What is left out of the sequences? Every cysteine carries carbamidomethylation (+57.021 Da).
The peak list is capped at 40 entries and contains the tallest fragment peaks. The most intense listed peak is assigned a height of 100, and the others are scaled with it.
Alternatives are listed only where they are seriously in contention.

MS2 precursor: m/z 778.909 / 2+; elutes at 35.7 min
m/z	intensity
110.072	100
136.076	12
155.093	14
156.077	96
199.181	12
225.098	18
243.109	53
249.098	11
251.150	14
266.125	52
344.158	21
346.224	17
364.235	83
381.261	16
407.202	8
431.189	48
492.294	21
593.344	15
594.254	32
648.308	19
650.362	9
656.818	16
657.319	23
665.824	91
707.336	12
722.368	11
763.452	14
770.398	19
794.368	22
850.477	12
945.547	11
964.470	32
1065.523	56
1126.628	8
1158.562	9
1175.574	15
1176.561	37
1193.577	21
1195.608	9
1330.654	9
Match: LLHQTGLSLYSTSH
Confidence in the match: 0.99
Mods: none
Chemical formula: C69H109N19O22
Theoretical neutral mass: 1555.7995 Da
Backbone bonds with an ion: 13 of 13
Source protein: Ethylmalonyl-CoA decarboxylase (ECHDC1, Q9NTX5)
Species: Homo sapiens
Measured neutral mass: 1555.803 Da
Order not fixed by the main ion series: none
Peak assignments:
110.072	100	Imm-H
136.076	12	Imm-Y
155.093	14	?
156.077	96	y1
199.181	12	a2
225.098	18	y2-H2O
243.109	53	y2
249.098	11	?
251.150	14	internal LH
266.125	52	internal HQ
344.158	21	y3
346.224	17	b3-H2O
364.235	83	b3
381.261	16	?
407.202	8	?
431.189	48	y4
492.294	21	b4
593.344	15	b5
594.254	32	y5
648.308	19	?
650.362	9	b6
656.818	16	y12-H2O++
657.319	23	y12-H2O++ 13C
665.824	91	y12++
707.336	12	y6
722.368	11	y13++
763.452	14	b7
770.398	19	parent-NH3++
794.368	22	y7
850.477	12	b8
945.547	11	b9-H2O
964.470	32	y9
1065.523	56	y10
1126.628	8	b10
1158.562	9	?
1175.574	15	y11-H2O
1176.561	37	y11-NH3
1193.577	21	y11
1195.608	9	?
1330.654	9	y12

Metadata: The biological material was derived from Homo sapiens. Peptides were fragmented with HCD.